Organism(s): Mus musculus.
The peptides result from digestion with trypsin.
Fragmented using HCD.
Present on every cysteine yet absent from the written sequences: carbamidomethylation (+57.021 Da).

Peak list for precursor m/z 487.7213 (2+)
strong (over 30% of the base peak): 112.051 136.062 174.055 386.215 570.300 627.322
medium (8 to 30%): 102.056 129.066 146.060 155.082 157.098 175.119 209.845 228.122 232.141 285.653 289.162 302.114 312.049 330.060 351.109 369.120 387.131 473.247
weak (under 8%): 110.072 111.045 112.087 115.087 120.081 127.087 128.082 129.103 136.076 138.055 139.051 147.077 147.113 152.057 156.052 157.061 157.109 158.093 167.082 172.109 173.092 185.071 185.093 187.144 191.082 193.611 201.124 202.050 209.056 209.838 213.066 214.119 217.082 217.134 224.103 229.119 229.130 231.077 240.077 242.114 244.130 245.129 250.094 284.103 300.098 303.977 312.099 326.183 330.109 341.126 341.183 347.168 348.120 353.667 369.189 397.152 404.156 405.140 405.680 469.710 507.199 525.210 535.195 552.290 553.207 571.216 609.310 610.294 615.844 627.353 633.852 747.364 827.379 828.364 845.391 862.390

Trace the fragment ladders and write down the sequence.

Taking the precursor at m/z 487.7213 with its charge of 2+, we get a neutral mass of 973.428 Da.

Start at 19.018 (water plus a proton) and follow the y series from the C-terminus:
y1 175.119: +156.101 = R
y2 232.141: +57.022 = G
y3 289.162: +57.021 = G
y4 386.215: +97.053 = P
y5 473.247: +87.032 = S
y6 570.300: +97.053 = P
y7 627.322: +57.022 = G
y? 845.391: +218.069 = possibly A + M(+15.99), or M + S
What remains between the final y ion and the whole peptide (MH+)? 129.04 = E

b series, N-terminal end first, starting from the mass of a proton (1.007):
b? 348.120: +347.113 = an unread stretch
b? 405.140: +57.020 = G

These singly charged ions give only part of the sequence: E[218.069 Da]GPSPGGR.

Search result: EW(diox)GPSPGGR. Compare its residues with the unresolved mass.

218.069 Da is W(diox), whose residues add up to 218.069.
Peptide mass: 973.425 Da (calculated).

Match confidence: 90%
Annotated peaks: 175.119 is y1; 232.141 is y2; 289.162 is y3; 386.215 is y4; 193.611 is y4^2; 473.247 is y5; 570.300 is y6; 285.653 is y6^2; 627.322 is y7; 845.391 is y8; 348.120 is b2; 405.140 is b3; 157.109 is y1-H2O; 158.093 is y1-NH3; 369.189 is y4-NH3; 228.122 is y5-H2O^2; 552.290 is y6-H2O; 609.310 is y7-H2O; 610.294 is y7-NH3; 827.379 is y8-H2O; 828.364 is y8-NH3; 330.109 is b2-H2O; 387.131 is b3-H2O; 571.216 is b5-H2O; 102.056 is a1; 127.087 is int GP-CO; 155.082 is int GP; 157.098 is int PS-CO; 167.082 is int PS-H2O; 185.093 is int PS; 224.103 is int GPS-H2O; 242.114 is int GPS; 112.087 is imm(R-NH3)